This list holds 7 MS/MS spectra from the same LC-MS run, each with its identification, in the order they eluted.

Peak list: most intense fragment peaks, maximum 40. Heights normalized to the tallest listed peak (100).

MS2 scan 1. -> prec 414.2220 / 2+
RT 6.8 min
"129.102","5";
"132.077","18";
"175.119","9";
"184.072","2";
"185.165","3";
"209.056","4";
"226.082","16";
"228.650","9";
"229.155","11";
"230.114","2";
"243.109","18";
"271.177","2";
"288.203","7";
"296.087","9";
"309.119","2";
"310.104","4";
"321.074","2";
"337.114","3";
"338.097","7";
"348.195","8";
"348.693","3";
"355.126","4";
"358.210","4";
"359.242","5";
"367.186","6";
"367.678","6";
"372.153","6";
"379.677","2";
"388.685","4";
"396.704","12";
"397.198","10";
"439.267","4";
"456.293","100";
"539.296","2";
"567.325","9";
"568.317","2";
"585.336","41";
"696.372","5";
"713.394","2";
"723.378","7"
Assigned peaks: y1 +R 175.119 | y2 +L 288.203 | y3 +A 359.242 | y4 +P 456.293 | y4++ 228.650 | y5 +E 585.336 | y6 +Q 713.394 | b2 +NQ 243.109 | b3 +E 372.153 | y2-NH3 271.177 | y4-NH3 439.267 | y5-H2O 567.325 | y6-NH3 696.372 | y6-H2O++ 348.195 | b2-NH3 226.082 | b3-NH3 355.126
Putative peptide: NQEPALR
Confidence: very high, 99%
Precursor mass error: -0.3 ppm
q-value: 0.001
Order not shown by the fragments: none

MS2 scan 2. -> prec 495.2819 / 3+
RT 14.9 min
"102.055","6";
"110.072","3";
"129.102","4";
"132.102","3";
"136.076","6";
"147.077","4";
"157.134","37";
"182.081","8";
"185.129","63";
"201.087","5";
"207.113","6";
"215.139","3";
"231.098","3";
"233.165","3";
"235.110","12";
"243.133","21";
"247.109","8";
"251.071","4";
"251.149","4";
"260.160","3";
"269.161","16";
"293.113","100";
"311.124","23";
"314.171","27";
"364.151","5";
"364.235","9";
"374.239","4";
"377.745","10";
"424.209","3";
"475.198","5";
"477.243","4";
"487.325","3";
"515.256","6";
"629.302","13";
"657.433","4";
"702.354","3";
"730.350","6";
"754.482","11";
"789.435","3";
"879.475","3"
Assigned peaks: y4 374.239 | y5 +I 487.325 | y7 +GI 657.433 | y8 +P 754.482 | y8++ 377.745 | b5 515.256 | b6 +N 629.302 | b7 +T 730.350 | y1-H2O 129.102 | a7 702.354 | immonium E 102.055
Putative peptide: RAGTENTPGIIGLGK
Confidence: high, 90%
Precursor mass error: +5.7 ppm
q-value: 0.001
Order not shown by the fragments: R1-E5, G9-I10, G12-K15

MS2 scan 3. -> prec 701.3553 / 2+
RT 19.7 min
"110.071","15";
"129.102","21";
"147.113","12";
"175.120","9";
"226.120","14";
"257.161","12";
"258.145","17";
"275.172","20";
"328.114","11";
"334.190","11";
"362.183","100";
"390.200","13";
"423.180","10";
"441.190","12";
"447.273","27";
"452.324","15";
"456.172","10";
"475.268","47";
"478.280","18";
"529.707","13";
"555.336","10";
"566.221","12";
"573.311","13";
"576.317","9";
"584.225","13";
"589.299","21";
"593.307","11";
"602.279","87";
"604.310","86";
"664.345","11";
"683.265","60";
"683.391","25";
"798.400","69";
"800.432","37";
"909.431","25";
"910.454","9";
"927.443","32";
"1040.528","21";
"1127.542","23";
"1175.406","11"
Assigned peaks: y1 +K 147.113 | y2 +Q 275.172 | y3 +D 390.200 | y5 +PD 602.279 | y7 +PV 798.400 | y8 +E 927.443 | y9 +I 1040.528 | y10++ +H 589.299 | b3 +[Gln->pyro-Glu]-QIH 362.183 | b4 +I 475.268 | b5 +E 604.310 | b7 +PV 800.432 | b10 +PDD 1127.542 | y1-H2O 129.102 | y2-H2O 257.161 | y2-NH3 258.145 | y8-H2O 909.431 | a3 334.190 | a4 447.273 | a5 576.317 | int PDD 328.114 | int PDDQ 456.172 | immonium H 110.071
Putative peptide: [Gln->pyro-Glu]-QIHIEPVPDDQK
Confidence: very high, 99%
Precursor mass error: +1.7 ppm
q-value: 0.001
Order not shown by the fragments: Q1-I2, P6-V7, P8-D9

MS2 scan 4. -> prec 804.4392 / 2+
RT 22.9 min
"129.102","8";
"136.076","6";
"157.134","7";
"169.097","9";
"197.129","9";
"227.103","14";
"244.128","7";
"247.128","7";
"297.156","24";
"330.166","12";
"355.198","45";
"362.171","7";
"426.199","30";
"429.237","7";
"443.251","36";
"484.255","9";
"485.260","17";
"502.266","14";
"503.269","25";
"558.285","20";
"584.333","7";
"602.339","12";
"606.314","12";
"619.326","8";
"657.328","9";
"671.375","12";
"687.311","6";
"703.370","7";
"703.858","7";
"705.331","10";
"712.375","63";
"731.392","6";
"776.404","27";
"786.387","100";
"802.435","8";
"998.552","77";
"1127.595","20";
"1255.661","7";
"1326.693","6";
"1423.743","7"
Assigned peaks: y6 731.392 | y7 +A 802.435 | y9 +PV 998.552 | y10 +E 1127.595 | y11 +Q 1255.661 | y12 +A 1326.693 | y13 +P 1423.743 | y13++ 712.375 | y1-H2O 129.102 | y11-H2O++ 619.326 | y13-H2O++ 703.370 | y13-NH3++ 703.858 | a2 157.134 | int PAQ 297.156 | int PAQE 426.199
Putative peptide: ALPAQEPVANEDLLK
Confidence: very high, 99%
Precursor mass error: +4.5 ppm
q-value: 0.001
Order not shown by the fragments: A1-L2, P7-V8, N10-K15

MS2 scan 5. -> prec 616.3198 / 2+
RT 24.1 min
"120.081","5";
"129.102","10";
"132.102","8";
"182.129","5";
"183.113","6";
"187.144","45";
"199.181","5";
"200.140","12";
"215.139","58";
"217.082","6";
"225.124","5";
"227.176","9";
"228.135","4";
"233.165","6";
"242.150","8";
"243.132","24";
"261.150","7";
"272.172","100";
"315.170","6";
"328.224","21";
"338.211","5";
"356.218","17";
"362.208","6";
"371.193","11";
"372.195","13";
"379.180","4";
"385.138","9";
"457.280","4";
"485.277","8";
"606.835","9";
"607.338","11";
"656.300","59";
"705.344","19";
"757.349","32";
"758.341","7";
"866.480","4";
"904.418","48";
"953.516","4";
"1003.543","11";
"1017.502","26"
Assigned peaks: y2 +PR 272.172 | y6 656.300 | y7 +T 757.349 | y7++ 379.180 | y8 +F 904.418 | y9 +L 1017.502 | b2 +TL 215.139 | b3 +L 328.224 | b4-H2O 457.280 | a2 187.144 | int LL-CO 199.181 | int LL 227.176 | int LFT 362.208 | int PGDD 385.138 | immonium F 120.081
Putative peptide: TLLFTPGDDPR
Confidence: very high, 99%
Precursor mass error: +0.5 ppm
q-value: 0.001
Order not shown by the fragments: T1-L2, P6-D9, P10-R11

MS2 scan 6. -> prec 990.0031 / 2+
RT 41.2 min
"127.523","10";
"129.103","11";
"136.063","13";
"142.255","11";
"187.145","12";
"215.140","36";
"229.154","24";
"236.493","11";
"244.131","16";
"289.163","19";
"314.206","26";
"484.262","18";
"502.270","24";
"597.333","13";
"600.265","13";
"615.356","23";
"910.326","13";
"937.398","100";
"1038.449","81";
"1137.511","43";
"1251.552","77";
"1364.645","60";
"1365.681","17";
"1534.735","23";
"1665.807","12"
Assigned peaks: y3 +GGR 289.163 | y9 937.398 | y10 +T 1038.449 | y11 +V 1137.511 | y12 +N 1251.552 | y13 +L 1364.645 | y15 +GI 1534.735 | y16 +M 1665.807 | b2 +TL 215.140 | b3 +V 314.206 | b5 +MG 502.270 | b6 +I 615.356 | b5-H2O 484.262 | b6-H2O 597.333 | a2 187.145
Putative peptide: TLVMGILNVTPDSFSDGGR
Confidence: very high, 99%
Precursor mass error: +4.4 ppm
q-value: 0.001
Order not shown by the fragments: T1-L2, P11-D16, G17-R19

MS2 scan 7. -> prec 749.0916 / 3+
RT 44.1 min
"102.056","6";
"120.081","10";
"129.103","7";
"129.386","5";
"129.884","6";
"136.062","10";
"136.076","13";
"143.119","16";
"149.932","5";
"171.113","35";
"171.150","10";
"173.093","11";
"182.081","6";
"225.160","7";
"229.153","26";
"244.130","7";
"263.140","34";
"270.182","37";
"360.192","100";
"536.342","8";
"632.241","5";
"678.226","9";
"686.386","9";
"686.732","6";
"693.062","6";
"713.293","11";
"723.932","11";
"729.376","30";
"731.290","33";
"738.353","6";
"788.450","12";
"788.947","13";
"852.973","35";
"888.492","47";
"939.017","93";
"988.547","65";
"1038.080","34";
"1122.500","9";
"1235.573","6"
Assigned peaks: y9++ 536.342 | y12++ +FID 723.932 | y13++ +E 788.450 | y14++ +E 852.973 | y15++ +A 888.492 | y16++ +T 939.017 | y17++ +V 988.547 | y18++ +V 1038.080 | b2 +AV 171.113 | b3 +V 270.182 | y6-NH3 686.386 | a2 143.119 | int TA 173.093 | immonium E 102.056 | immonium F 120.081 | y13++ iso1 788.947
Putative peptide: AVVVTAEEFIDIVREKGLTR
Confidence: high, 90%
Precursor mass error: +2.3 ppm
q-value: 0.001
Order not shown by the fragments: A1-V2, F9-D11, I12-R20

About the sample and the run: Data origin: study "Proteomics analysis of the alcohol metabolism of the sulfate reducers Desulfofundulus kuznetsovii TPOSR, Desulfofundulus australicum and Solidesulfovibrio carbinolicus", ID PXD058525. Label-free proteomics of sulfate-reducing bacteria grown on different alcohols as electron donors, with lactate as a non-alcohol control, to identify the alcohol dehydrogenases and aldehyde oxidoreductases used. Desulfofundulus kuznetsovii TPOSR was grown on methanol, ethanol, propanediols, butanol, pentanol and heptanol, with and without cobalt and vitamin B12. Desulfofundulus australicum and Solidesulfovibrio carbinolicus were grown on methanol, ethanol and lactate, in biological triplicates. Recorded for this sample: organism: Desulfofundulus kuznetsovii; strain: TPOSR; material: cells; genotype: wild type; treatment: electron donor: butanol; dose: 5 mM; medium: sulfate basal medium with cobalt and vitamin B12; time: mid-exponential phase; setting: 55 °C. Digestion: trypsin. Fragmentation by HCD; spectra measured on Orbitrap Exploris 480.